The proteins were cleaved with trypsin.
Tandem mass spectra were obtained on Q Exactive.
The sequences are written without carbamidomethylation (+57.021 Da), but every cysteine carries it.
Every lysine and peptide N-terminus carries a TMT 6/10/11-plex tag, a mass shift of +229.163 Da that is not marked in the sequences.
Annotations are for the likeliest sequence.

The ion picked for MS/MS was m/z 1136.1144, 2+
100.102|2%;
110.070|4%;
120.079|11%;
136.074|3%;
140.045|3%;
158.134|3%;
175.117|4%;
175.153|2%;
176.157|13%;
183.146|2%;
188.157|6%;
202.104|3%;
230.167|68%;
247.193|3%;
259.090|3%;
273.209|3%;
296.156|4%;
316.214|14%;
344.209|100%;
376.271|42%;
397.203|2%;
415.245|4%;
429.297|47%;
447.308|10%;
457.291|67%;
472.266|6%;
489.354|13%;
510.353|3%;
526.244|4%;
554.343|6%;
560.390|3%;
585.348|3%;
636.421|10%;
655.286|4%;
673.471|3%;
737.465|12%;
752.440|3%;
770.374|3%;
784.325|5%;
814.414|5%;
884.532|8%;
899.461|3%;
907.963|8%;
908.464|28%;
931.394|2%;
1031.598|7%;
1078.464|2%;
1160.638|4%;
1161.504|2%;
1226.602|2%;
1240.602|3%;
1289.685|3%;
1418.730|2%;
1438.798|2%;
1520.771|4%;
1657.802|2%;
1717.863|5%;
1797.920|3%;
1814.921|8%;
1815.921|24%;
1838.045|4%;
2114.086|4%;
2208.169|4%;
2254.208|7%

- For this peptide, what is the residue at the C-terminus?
  It is lysine (K).

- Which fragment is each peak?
  y1 = 376.271, y2 = 489.354, y3 = 636.421, y4 = 737.465, y5 = 884.532, y6 = 1031.598, y7 = 1160.638, y8 = 1289.685, y9 = 1418.730, y12 = 1717.863, y13 = 1814.921, y13(2+) = 907.963, b1 = 344.209, b2 = 457.291, b3 = 554.343, b5 = 752.440, b9 = 1240.602, a1 = 316.214, a2 = 429.297, int EE = 259.090, int PPT = 296.156, int PPTT = 397.203, int PPTTE = 526.244, int PPTTEE = 655.286, Imm-F = 120.079, whole tag = 230.167

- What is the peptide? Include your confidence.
  NLPPTTEEEFFTFLK
Estimated confidence: secure, 99%

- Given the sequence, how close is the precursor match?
  Calculation gives m/z 1136.1193, hence an error of -4.3 ppm.

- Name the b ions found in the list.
  b1, b2, b3, b5 and b9.